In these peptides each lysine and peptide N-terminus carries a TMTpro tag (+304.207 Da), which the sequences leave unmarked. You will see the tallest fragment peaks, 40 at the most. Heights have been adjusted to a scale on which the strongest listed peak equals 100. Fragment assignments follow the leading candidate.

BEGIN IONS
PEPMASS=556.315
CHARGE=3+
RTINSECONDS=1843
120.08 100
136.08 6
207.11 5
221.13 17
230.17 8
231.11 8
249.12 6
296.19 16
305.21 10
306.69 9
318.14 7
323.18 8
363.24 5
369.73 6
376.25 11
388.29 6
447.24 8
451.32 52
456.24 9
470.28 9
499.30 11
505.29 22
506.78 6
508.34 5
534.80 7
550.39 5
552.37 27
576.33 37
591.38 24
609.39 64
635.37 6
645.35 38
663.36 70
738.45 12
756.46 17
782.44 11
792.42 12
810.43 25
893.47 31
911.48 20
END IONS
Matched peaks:
* 451.32 = y1+
* 552.37 = y2+
* 609.39 = y3+
* 756.46 = y4+
* 376.25 = b1+
* 505.29 = b2+
* 576.33 = b3+
* 663.36 = b4+
* 810.43 = b5+
* 911.48 = b6+
* 591.38 = y3-H2O+
* 296.19 = y3-H2O++
* 738.45 = y4-H2O+
* 369.73 = y4-H2O++
* 645.35 = b4-H2O+
* 792.42 = b5-H2O+
* 893.47 = b6-H2O+
* 635.37 = a4+
* 782.44 = a5+
* 221.13 = internal FT-CO
* 231.11 = internal FT-H2O
* 249.12 = internal FT
* 120.08 = F immonium
* 305.21 = whole tag
Proposed peptide: AEASFTFGTK
Conf.: almost certain
Modified residues: only the fixed ones; Formula: C64[13C]14H121N13[15N]4O22; Theoretical neutral mass: 1665.9223 Da; Backbone bonds with an ion: 9 of 9; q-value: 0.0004; Species: Saccharomyces cerevisiae; Measured neutral mass: 1665.923 Da; Stretches of unproven order: none

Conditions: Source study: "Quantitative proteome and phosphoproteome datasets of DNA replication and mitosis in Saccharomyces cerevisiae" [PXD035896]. Sample from Saccharomyces cerevisiae. Cells harvested by centrifugation, rinsed with 20% TCA, digested, TMT-labelled and multiplexed; proteome and phosphopeptide-enriched fractions analysed on Orbitrap Fusion Lumos and Orbitrap Eclipse. Experimental condition: strain: W303; material: cells; genotype: wild type; medium: YEPD (yeast extract, peptone, glucose); method: TMT isobaric labelling. The digest was prepared with trypsin. Fragmentation used: HCD.